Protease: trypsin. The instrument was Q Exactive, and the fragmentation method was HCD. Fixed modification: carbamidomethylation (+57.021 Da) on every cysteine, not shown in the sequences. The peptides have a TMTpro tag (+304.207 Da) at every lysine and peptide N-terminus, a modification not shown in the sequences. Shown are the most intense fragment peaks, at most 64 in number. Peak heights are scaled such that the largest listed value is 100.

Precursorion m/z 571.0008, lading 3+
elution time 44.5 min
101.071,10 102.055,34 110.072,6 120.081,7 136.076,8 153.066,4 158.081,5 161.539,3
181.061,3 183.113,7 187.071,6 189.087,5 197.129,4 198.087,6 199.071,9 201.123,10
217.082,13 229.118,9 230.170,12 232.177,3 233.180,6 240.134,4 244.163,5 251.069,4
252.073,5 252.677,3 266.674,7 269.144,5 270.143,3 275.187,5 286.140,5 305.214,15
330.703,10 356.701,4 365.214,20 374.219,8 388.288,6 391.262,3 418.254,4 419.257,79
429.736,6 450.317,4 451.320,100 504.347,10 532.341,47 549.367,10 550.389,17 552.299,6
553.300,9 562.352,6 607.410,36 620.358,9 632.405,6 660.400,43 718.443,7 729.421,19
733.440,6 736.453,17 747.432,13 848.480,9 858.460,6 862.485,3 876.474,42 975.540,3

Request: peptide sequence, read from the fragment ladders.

Precursor m/z = 571.0008, charge = 3+, neutral mass = 1709.981 Da.

The y series goes from the C-terminus, and its starting value is water plus a proton (19.018):
y1 451.320: +432.302 = K(+304.21)
y2 550.389: +99.069 = V
y3 607.410: +57.021 = G
y4 736.453: +129.043 = E
Intact peptide (MH+) less the final y ion: 974.53 = an unassigned stretch

Beginning at a proton (1.007), read the b ions from the N-terminus:
b1 419.257: +418.250 = N with the terminal +304.21
b2 532.341: +113.084 = L/I
b3 660.400: +128.059 = Q
b4 747.432: +87.032 = S
b5 876.474: +129.042 = E
b6 975.540: +99.066 = V

Peptide: NLQSEVEGVK | calculated mass: 1709.981 Da. Telling L from I takes more than these masses.

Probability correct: 0.99
Peaks accounted for: 451.32 [y1] | 550.39 [y2] | 607.41 [y3] | 736.45 [y4] | 419.26 [b1] | 532.34 [b2] | 660.40 [b3] | 747.43 [b4] | 876.47 [b5] | 975.54 [b6] | 718.44 [y4-H2O] | 729.42 [b4-H2O] | 858.46 [b5-H2O] | 391.26 [a1] | 504.35 [a2] | 632.41 [a3] | 848.48 [a5] | 187.07 [internal EG] | 189.09 [internal SE-CO] | 199.07 [internal SE-H2O] | 201.12 [internal EV-CO] | 217.08 [internal SE] | 229.12 [internal EV] | 286.14 [internal VEG] | 101.07 [imm. Q] | 102.06 [imm. E] | 305.21 [tag ion]